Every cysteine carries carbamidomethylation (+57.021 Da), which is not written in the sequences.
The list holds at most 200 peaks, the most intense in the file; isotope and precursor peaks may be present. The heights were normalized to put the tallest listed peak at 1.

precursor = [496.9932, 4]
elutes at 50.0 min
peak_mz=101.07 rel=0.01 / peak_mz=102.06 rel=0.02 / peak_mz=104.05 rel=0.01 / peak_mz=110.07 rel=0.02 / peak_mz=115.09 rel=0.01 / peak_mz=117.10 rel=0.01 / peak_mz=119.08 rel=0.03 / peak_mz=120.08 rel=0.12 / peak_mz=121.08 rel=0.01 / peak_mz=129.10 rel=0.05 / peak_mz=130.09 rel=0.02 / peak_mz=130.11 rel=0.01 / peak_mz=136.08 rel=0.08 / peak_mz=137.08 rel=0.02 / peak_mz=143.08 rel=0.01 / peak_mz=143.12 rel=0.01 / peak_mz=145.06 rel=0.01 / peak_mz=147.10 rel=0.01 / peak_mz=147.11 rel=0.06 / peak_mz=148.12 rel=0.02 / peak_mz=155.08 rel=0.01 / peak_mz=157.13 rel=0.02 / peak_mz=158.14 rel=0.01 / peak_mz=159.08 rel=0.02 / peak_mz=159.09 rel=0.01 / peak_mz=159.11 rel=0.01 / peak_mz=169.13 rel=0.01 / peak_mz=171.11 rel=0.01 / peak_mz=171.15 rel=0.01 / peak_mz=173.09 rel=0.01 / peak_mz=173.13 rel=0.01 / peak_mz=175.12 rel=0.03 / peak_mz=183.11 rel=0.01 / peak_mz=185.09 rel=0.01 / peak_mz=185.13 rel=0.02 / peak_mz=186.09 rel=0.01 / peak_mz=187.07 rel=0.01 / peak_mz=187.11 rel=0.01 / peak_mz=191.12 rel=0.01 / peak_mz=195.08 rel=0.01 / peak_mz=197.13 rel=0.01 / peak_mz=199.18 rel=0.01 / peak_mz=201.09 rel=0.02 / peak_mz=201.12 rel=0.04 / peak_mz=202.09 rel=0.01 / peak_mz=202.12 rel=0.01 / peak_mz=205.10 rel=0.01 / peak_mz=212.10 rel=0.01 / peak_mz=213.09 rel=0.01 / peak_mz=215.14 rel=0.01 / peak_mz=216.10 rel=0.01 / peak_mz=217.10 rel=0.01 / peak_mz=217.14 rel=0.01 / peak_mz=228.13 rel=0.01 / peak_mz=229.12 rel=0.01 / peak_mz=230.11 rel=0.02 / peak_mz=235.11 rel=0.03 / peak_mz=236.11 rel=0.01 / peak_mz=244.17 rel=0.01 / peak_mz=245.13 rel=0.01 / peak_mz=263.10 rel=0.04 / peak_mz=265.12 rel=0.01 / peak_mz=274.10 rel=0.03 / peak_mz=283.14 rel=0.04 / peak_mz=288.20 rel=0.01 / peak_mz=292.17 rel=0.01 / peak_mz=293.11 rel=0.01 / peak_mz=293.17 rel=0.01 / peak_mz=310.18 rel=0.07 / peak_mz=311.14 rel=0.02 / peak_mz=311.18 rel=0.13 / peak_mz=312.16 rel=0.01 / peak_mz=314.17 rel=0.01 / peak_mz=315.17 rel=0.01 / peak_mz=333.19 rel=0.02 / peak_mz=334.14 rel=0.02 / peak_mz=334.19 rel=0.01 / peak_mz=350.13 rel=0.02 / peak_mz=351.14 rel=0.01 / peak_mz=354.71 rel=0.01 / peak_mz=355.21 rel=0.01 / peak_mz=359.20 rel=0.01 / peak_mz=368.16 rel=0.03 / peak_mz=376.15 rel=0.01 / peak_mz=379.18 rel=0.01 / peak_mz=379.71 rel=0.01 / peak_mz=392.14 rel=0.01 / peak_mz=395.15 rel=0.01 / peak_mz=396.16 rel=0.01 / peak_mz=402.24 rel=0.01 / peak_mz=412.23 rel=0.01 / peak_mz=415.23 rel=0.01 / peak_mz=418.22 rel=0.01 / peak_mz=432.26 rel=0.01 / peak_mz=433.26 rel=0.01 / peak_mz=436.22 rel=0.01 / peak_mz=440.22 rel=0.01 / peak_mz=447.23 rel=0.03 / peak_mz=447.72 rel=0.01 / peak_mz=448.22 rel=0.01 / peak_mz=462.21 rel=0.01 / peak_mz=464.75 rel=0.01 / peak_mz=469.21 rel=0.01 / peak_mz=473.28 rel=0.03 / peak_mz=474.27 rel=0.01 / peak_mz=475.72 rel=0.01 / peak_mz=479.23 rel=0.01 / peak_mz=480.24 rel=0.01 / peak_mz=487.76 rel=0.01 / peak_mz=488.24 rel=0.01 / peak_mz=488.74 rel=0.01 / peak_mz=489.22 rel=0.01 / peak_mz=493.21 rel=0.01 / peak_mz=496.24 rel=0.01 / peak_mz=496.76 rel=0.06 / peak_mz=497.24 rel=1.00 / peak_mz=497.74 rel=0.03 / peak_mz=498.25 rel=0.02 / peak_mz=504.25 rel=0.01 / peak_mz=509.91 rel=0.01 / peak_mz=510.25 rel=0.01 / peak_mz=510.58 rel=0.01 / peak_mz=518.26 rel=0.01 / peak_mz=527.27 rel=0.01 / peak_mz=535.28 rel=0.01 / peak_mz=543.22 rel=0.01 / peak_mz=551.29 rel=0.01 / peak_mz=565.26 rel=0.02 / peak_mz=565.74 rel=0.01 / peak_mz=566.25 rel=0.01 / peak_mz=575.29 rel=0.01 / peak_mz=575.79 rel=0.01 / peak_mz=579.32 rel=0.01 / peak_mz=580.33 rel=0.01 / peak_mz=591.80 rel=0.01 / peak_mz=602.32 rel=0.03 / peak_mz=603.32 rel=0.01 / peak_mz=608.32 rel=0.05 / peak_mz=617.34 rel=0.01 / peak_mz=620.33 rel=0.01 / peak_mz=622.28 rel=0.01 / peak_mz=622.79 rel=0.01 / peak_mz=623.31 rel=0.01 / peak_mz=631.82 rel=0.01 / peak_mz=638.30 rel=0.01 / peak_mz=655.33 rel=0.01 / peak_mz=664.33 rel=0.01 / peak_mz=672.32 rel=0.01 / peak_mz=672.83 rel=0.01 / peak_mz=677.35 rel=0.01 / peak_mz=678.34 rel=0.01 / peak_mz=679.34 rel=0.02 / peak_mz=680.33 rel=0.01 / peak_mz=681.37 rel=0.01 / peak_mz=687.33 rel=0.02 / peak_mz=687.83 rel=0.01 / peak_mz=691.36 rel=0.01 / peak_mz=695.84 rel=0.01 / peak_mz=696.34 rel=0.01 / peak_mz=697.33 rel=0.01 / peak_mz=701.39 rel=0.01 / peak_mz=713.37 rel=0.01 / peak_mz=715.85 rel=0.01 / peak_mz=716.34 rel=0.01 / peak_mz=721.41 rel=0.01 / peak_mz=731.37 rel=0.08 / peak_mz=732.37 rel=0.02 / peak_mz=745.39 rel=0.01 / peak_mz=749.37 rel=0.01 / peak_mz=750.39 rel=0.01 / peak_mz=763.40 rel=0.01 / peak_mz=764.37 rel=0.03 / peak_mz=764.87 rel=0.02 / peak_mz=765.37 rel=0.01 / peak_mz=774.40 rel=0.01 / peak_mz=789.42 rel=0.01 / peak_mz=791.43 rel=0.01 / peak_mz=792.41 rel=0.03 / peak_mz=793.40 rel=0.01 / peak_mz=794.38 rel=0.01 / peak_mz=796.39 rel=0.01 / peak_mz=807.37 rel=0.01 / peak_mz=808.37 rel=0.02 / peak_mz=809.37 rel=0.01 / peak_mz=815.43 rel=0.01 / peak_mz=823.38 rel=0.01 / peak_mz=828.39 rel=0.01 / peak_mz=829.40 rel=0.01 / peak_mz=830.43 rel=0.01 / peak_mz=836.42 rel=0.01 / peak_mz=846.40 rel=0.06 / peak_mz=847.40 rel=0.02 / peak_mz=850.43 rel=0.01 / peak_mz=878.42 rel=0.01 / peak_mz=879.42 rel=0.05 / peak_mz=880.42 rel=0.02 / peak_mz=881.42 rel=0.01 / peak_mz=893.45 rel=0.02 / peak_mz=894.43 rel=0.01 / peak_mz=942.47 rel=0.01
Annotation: y1 +R (175.12), y5++ (354.71), y6++ +D (412.23), y8++ +PD (518.26), y9++ +N (575.29), y11++ +GH (672.32), y12++ +S (715.85), y13++ +P (764.37), y13+++ (509.91), y15++ +EV (878.42), b2 +TQ (230.11), b9++ (475.72), b2-H2O (212.10), b2-NH3 (213.09), b4-H2O (440.22), immonium Q (101.07), immonium E (102.06), immonium H (110.07), immonium Y (136.08), immonium Y isotope (137.08), y5++ isotope (355.21), y13+++ isotope (510.25), y13+++ 2nd isotope (510.58), y9++ isotope (575.79)
Sequence: TQEVPSGHNPDDYITRR - 90%
Mods: none
Molecular formula: C83H129N27O30
Explained intensity: 9%
Bond coverage: 9 of 16
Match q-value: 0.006
Order not fixed by the main ion series: T1-Q2, E3-V4, G7-H8, P10-D11, Y13-R16

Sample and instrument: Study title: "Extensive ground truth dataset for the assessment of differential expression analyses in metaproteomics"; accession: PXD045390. Proteolysis was carried out with trypsin. MS2 spectra: HCD, acquired on Orbitrap Exploris 480.